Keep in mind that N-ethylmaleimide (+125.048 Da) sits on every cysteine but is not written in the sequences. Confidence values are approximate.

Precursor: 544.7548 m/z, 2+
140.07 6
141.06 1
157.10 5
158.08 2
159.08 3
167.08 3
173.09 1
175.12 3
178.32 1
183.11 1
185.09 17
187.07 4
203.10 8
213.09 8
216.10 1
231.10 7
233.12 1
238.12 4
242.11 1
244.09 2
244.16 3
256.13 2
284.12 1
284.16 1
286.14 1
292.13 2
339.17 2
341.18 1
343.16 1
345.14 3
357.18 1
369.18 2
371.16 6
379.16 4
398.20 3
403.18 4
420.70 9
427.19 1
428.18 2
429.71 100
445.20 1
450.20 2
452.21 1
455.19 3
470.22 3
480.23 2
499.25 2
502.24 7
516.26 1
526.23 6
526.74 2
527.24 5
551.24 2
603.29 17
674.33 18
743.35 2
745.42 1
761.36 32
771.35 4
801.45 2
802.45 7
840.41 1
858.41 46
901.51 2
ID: ETPSATVCR
Assignment confidence: 0.99
Lower-ranked matches: none in contention
PTMs: only the fixed ones; Elemental formula: C44H73N13O17S; Precursor mass error: -1.6 ppm; Intensity explained: 76%; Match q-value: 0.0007; Order not shown by the fragments: none
Labelled peaks:
429.71,y7++
858.41,y7+
761.36,y6+
674.33,y5+
185.09,int PS
603.29,y4+
420.70,y7-H2O++
203.10,a2+
213.09,b2-H2O+
502.24,y3+
231.10,b2+
157.10,int PS-CO
403.18,y2+
238.12,int PSA-H2O
167.08,int PS-H2O
175.12,y1+
159.08,int SA
743.35,y6-H2O+
480.23,y8++
256.13,int PSA
173.09,int AT
357.18,int TPSA
141.06,int SA-H2O
286.14,int TPS

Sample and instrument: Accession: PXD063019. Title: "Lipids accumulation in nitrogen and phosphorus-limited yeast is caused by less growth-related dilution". Organisms in this study: Yarrowia lipolytica and Rhodotorula toruloides. Experimental condition: strain: IFO0880; material: cells; method: label-free data-dependent acquisition, Orbitrap Fusion Lumos. Cleaved with trypsin. Fragmentation was carried out by HCD.